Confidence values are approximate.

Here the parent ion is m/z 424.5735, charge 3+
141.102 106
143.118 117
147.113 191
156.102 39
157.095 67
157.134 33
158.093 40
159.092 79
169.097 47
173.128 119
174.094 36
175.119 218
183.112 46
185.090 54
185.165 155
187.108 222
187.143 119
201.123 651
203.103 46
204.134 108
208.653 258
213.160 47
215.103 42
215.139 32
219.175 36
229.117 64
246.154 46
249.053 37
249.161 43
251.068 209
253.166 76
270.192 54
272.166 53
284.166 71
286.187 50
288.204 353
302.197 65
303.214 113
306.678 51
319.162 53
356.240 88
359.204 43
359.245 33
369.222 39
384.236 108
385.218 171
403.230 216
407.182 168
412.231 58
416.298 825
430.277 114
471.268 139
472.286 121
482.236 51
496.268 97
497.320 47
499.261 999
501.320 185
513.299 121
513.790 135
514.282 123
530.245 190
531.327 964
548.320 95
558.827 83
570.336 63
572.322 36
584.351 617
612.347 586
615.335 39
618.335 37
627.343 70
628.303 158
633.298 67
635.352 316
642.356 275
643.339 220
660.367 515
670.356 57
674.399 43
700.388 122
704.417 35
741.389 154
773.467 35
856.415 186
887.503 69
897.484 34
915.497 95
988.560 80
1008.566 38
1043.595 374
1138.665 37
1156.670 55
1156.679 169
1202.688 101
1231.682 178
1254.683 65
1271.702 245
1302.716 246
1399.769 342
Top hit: DIRNLEDIRK (99%)
PTMs: none; Calculated mass: 1270.6993 Da; Precursor error: -0.5 ppm; Share of listed intensity explained: 55%; Bonds covered: 9 of 9; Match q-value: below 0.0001; From protein: Laminin subunit gamma-1 (LAMC1, P11047); Residues: 1585-1594; Organism: Homo sapiens; Measured neutral mass: 1270.699 Da; Order taken from the database: none
Fragment assignments:
147.113  y(1)
201.123  a(2)
208.653  y(3) 2+
229.117  b(2)
270.192  IR internal
286.187  y(2)-NH3
303.214  y(2)
306.678  b(5) 2+
384.236  IRN internal
385.218  b(3)
416.298  y(3)
471.268  a(4)
482.236  b(4)-NH3
497.320  IRNL internal
499.261  b(4)
513.299  y(8)-H2O 2+
513.790  y(8)-NH3 2+
531.327  y(4)
570.336  y(9)-NH3 2+
584.351  a(5)
612.347  b(5)
642.356  y(5)-H2O
643.339  y(5)-NH3
660.367  y(5)
741.389  b(6)
856.415  b(7)
1043.595  y(8)
1138.665  y(9)-H2O
1156.679  y(9)
1271.702  prec

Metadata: The sample originates from Homo sapiens. Sample conditions: material: laser-microdissected glomeruli (FFPE kidney biopsy); clinical group: C3 glomerulonephritis. The proteins were cleaved with trypsin.